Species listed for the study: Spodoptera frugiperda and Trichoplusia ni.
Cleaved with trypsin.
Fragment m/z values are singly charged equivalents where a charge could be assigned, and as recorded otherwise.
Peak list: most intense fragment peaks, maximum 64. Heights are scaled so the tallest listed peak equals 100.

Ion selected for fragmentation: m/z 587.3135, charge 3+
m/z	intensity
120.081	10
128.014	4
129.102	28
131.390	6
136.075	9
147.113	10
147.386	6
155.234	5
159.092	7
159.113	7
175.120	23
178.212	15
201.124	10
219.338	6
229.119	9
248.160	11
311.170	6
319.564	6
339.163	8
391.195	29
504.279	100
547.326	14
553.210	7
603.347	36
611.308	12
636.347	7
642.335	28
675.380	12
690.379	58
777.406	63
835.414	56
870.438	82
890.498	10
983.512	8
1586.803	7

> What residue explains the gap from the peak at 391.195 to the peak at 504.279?
The separation is 113.084, consistent with leucine or isoleucine (L/I) at residue mass 113.084.

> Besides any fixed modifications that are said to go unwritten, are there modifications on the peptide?
No.

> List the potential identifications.
1) KMPIGDIDLSSVISER [0.99]

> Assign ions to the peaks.
y1 = 175.120, int(LS) = 201.124, int(DI) = 229.119, y3 = 391.195, y4 = 504.279, y5 = 603.347, int(PIGDID) = 611.308, b6 = 642.335, y6 = 690.379, y7 = 777.406, b8 = 870.438, y8 = 890.498

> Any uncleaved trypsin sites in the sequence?
It contains 1, located after K1.